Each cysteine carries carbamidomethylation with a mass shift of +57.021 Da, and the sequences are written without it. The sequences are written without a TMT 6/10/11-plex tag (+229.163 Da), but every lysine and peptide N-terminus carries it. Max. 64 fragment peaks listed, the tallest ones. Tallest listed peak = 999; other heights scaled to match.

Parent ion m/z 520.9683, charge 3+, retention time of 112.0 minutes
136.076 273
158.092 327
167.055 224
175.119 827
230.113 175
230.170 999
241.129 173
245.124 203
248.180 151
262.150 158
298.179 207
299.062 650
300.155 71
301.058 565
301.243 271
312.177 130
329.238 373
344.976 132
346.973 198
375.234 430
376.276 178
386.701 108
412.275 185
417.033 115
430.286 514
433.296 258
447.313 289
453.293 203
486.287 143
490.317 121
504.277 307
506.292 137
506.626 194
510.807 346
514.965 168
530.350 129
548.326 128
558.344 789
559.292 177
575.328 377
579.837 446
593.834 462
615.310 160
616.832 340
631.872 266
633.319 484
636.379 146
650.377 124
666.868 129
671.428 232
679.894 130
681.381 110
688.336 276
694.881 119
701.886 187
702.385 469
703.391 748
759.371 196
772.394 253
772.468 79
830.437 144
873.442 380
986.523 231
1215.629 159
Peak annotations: 175.119 [y1+], 262.150 [y2+], 375.234 [y3+], 504.277 [y4+], 633.319 [y5+], 616.832 [y10++], 329.238 [b1+], 430.286 [b2+], 558.344 [b3+], 671.428 [b4+], 772.468 [b5+], 593.834 [b8++], 650.377 [b9++], 158.092 [y1-NH3+], 245.124 [y2-NH3+], 615.310 [y5-H2O+], 772.394 [y6-NH3+], 386.701 [y6-NH3++], 873.442 [y7-NH3+], 986.523 [y8-NH3+], 1215.629 [y10-NH3+], 412.275 [b2-H2O+], 301.243 [a1+], 530.350 [a3+], 514.965 [precursor-H2O+++], 230.113 [internal-TQ], 230.170 [tag ion]
Call: VTQLTREELSR, 99%
Modifications: only the fixed ones
Elemental formula: C63[13C]4H118N19[15N]O22
Calculated mass: 1559.8834 Da
Share of listed intensity explained: 50%
Backbone bonds with an ion: 10 of 10
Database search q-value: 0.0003
Source protein: Collagen alpha-3(VI) chain (COL6A3, P12111)

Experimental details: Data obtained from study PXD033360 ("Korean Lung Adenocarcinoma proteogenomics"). The sample was taken from Homo sapiens. Proteins were subjected to digestion with trypsin. The instrument was Q Exactive, and the fragmentation method was HCD.